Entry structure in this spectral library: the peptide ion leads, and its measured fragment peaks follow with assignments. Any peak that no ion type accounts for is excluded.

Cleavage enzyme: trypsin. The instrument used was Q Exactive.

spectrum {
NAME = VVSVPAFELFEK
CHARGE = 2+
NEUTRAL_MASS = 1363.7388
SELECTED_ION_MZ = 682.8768
"peak_mz","rel_int","Ion"
"1265.671","2","y11"
"1166.613","36","y10"
"1079.581","5","y9"
"980.512","100","y8"
"962.503","2","y8-H2O"
"883.461","6","y7"
"812.424","9","y6"
"705.362","10","int(PAFELF)"
"665.354","6","y5"
"558.295","15","int(PAFEL)"
"536.311","11","y4"
"490.760","21","y8++"
"445.210","16","int(PAFE)"
"423.225","9","y3"
"390.204","4","int(FEL)"
"367.235","15","b4-H2O"
"316.167","5","int(PAF)"
"286.177","32","b3"
"277.118","3","int(FE)"
"276.156","3","y2"
"268.166","69","b3-H2O"
"199.145","52","b2"
"187.108","5","int(VS)"
"171.150","76","a2"
"169.098","7","int(PA)"
"159.113","11","int(VS-CO)"
"147.113","4","y1"
"141.103","4","int(PA-CO)"
"129.103","6","y1-H2O"
"120.081","5","imm(F)"
}
P(correct): 0.99

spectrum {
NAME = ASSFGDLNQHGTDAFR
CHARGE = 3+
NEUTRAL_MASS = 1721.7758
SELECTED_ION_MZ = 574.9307
"peak_mz","rel_int","Ion"
"1045.475","11","y9"
"931.436","10","y8"
"803.380","45","y7"
"782.866","25","y14++"
"774.351","8","b8-H2O"
"739.347","32","y13++"
"665.813","100","y12++"
"657.307","19","y12-NH3++"
"637.303","23","y11++"
"579.789","29","y10++"
"523.246","14","y9++"
"402.194","12","y7++"
"393.227","21","y3"
"228.099","19","b3-H2O"
"175.120","17","y1"
"159.077","22","b2"
"131.082","24","a2"
"120.081","43","imm(F)"
}
P(correct): 0.99

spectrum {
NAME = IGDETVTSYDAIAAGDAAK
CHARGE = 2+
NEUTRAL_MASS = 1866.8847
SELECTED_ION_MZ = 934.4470
"peak_mz","rel_int","Ion"
"1754.836","3","y18"
"1453.724","16","y15"
"1352.680","24","y14"
"1253.608","100","y13"
"1236.595","2","y13-NH3"
"1152.564","46","y12"
"1065.527","30","y11"
"902.468","23","y10"
"787.441","18","y9"
"785.372","3","b8-H2O"
"716.399","9","y8"
"615.299","7","b6"
"603.314","38","y7"
"597.289","14","b6-H2O"
"587.304","4","a6"
"532.278","21","y6"
"516.236","8","b5"
"498.224","17","b5-H2O"
"488.238","2","a5"
"461.238","23","y5"
"415.184","12","b4"
"403.149","10","int(GDET)"
"346.126","4","int(DET)"
"328.117","3","int(DET-H2O)"
"302.100","9","int(GDE)"
"289.189","7","y3"
"286.141","20","b3"
"245.077","7","int(DE)"
"201.125","3","y2-NH3"
"173.056","3","int(GD)"
"147.113","3","y1"
}
P(correct): 0.99

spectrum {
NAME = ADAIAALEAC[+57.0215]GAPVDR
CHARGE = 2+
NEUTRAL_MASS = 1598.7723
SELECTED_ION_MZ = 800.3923
"peak_mz","rel_int","Ion"
"1229.607","93","y12"
"1158.562","83","y11"
"1087.525","64","y10"
"974.444","100","y9"
"845.397","83","y8"
"774.352","38","y7"
"626.353","6","b7"
"614.330","34","y6"
"557.307","7","y5"
"513.271","30","b6"
"486.270","64","y4"
"469.243","8","y4-NH3"
"442.229","29","b5"
"424.223","7","b5-H2O"
"414.235","11","a5"
"371.193","28","b4"
"343.199","22","a4"
"325.189","8","int(GAPV)"
"258.110","77","b3"
"187.071","10","b2"
"185.129","24","int(AI)"
"175.120","47","y1"
"157.134","6","int(AI-CO)"
}
P(correct): 0.99